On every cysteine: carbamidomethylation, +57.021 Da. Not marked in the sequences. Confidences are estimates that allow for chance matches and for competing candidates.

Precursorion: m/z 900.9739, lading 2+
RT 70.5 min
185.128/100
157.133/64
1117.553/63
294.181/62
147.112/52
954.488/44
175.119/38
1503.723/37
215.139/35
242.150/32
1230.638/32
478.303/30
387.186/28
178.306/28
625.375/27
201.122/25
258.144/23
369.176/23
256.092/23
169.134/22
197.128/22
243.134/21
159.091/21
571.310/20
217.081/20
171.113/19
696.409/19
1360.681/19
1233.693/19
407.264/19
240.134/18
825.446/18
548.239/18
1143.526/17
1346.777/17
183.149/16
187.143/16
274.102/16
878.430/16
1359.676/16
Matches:
1) IAIGSELYEEAFAIFK (very high)
Calculated monoisotopic mass: 1799.9346 Da | Matched intensity: 74% | Cleavages seen: 13 of 15 | Specificity: one end was not made by the enzyme | Stretches of unproven order: I1-A2, G4-S5
Ion assignments: [(185.128, "b_2"), (157.133, "a_2"), (1117.553, "y_9"), (294.181, "y_2"), (147.112, "y_1"), (954.488, "y_8"), (1503.723, "y_13"), (215.139, "internal EL-CO"), (242.150, "internal AIG"), (1230.638, "y_10"), (478.303, "y_4"), (387.186, "internal IGSE"), (625.375, "y_5"), (258.144, "internal IGS"), (256.092, "internal GSE-H2O"), (243.134, "internal EL"), (571.310, "b_6"), (217.081, "internal SE"), (171.113, "internal IG"), (696.409, "y_6"), (1360.681, "y_11 M+1"), (407.264, "y_3"), (240.134, "internal IGS-H2O"), (825.446, "y_7"), (274.102, "internal GSE"), (1359.676, "y_11")]

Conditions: Conditions of this sample: organism: Dichocoenia stokesii; material: coral nubbin (tissue with skeleton). Cleavage enzyme: trypsin. Data were collected on Orbitrap Fusion Lumos.